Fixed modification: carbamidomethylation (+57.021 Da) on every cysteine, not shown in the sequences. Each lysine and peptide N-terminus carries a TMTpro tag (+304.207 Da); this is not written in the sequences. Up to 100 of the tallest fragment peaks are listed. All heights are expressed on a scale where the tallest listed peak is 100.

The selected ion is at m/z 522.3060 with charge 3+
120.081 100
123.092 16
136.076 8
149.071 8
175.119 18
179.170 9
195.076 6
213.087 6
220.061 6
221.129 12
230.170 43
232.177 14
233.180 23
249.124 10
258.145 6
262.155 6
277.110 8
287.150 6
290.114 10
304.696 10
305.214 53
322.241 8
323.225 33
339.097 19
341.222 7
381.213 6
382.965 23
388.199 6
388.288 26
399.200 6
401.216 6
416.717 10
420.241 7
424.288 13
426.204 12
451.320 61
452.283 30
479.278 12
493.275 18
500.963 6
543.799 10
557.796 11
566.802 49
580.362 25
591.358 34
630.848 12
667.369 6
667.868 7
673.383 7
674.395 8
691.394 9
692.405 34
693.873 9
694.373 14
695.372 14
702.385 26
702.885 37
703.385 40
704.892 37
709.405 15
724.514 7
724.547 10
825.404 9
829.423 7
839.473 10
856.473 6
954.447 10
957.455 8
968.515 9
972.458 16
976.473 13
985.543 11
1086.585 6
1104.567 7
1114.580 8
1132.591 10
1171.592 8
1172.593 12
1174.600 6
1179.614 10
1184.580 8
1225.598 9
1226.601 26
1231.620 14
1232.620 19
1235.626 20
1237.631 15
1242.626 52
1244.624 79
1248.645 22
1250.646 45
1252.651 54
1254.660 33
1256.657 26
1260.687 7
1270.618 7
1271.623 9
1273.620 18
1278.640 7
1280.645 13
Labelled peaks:
451.320 y1
580.362 y2
709.405 y3
856.473 y4
452.283 b1
304.696 b2(2+)
985.543 b5
493.275 b5(2+)
1114.580 b6
557.796 b6(2+)
691.394 y3-H2O
591.358 b2-NH3
692.405 b3-NH3
839.473 b4-NH3
420.241 b4-NH3(2+)
968.515 b5-NH3
424.288 a1
1086.585 a6
120.081 immonium F
305.214 cleaved tag
ID: FRTFEEK, probability 99%
Elemental formula: C60[13C]14H115N13[15N]4O19; Share of listed intensity explained: 27%

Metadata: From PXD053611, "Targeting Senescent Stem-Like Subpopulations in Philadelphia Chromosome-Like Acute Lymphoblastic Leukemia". organism=Mus musculus. Recorded for this sample: run type: fraction series; material: leukemia cells from xenograft; health: CRLF2-rearranged Ph-like B-cell acute lymphoblastic leukemia; treatment: ruxolitinib in vivo; extract: TiO2 phosphopeptide enrichment; mixed channels: ruxolitinib 0, 3, 7, 28, 56 days in two xenograft models; fraction: 16. The proteins underwent trypsin digestion. How were the spectra acquired? On Q Exactive HF, using HCD.